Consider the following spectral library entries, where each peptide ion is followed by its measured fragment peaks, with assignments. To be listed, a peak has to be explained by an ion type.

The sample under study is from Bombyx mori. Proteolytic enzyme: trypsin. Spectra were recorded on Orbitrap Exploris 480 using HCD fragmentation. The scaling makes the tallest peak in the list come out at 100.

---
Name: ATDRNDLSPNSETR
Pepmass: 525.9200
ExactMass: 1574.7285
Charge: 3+
data:
- [173.130, 29, "LS-CO internal"]
- [175.120, 22, "y1"]
- [201.125, 16, "LS internal"]
- [212.105, 13, "PN internal"]
- [276.169, 41, "y2"]
- [343.663, 14, "y6-NH3++"]
- [352.173, 44, "y6++"]
- [405.211, 13, "y3"]
- [492.245, 30, "y4"]
- [589.263, 15, "y5-NH3"]
- [606.289, 48, "y5"]
- [673.295, 76, "b6"]
- [703.342, 100, "y6"]
- [786.380, 26, "b7"]
- [790.372, 21, "y7"]
- [845.416, 17, "a8"]
- [855.405, 15, "b8-H2O"]
- [873.410, 32, "b8"]
Conf.: 0.99

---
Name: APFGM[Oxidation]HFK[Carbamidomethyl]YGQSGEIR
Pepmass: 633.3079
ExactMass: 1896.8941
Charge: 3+
data:
- [169.098, 60, "b2"]
- [175.120, 46, "y1"]
- [217.135, 54, "PF-CO internal"]
- [245.130, 16, "PF internal"]
- [285.136, 11, "HF internal"]
- [288.205, 69, "y2"]
- [302.152, 10, "PFG internal"]
- [316.168, 16, "b3"]
- [474.271, 20, "y4"]
- [489.194, 9, "FGM[Oxidation]H internal"]
- [544.273, 10, "y5-NH3"]
- [561.304, 49, "y5"]
- [586.245, 9, "PFGM[Oxidation]H internal"]
- [609.629, 13, "y15+++"]
- [621.321, 11, "y10++"]
- [689.364, 22, "y6"]
- [689.853, 30, "y11++"]
- [690.357, 35, "y11++ iso1"]
- [746.385, 98, "y7"]
- [759.881, 31, "y13-CH4SO++"]
- [791.881, 22, "y13++"]
- [833.417, 44, "y14-CH4SO++"]
- [833.918, 51, "y14-CH4SO++ iso1"]
- [865.418, 29, "y14++"]
- [865.918, 34, "y14++ iso1"]
- [909.449, 100, "y8"]
- [1094.570, 41, "y9"]
- [1241.637, 28, "y10"]
Conf.: 0.90

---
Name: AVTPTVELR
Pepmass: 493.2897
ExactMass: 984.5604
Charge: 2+
data:
- [143.119, 82, "a2"]
- [171.114, 90, "b2"]
- [173.130, 18, "VT-CO internal"]
- [175.120, 27, "y1"]
- [199.109, 21, "TP internal"]
- [201.125, 14, "VT internal"]
- [244.167, 9, "a3"]
- [272.162, 13, "b3"]
- [288.205, 26, "y2"]
- [357.713, 45, "y6++"]
- [417.248, 15, "y3"]
- [516.320, 23, "y4"]
- [617.367, 53, "y5"]
- [714.420, 100, "y6"]
- [815.469, 33, "y7"]
Conf.: 0.99

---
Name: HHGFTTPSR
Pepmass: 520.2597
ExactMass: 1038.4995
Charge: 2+
data:
- [110.072, 100, "H immonium"]
- [175.120, 18, "y1"]
- [195.089, 13, "HG internal"]
- [247.132, 13, "a2"]
- [275.127, 46, "b2"]
- [314.137, 6, "b3-H2O"]
- [342.181, 13, "y3-NH3"]
- [359.206, 5, "y3"]
- [442.726, 5, "y8-H2O++"]
- [451.730, 37, "y8++"]
- [561.304, 10, "y5"]
- [691.344, 8, "y6-NH3"]
- [708.374, 17, "y6"]
- [765.394, 98, "y7"]
- [902.456, 23, "y8"]
Conf.: 0.99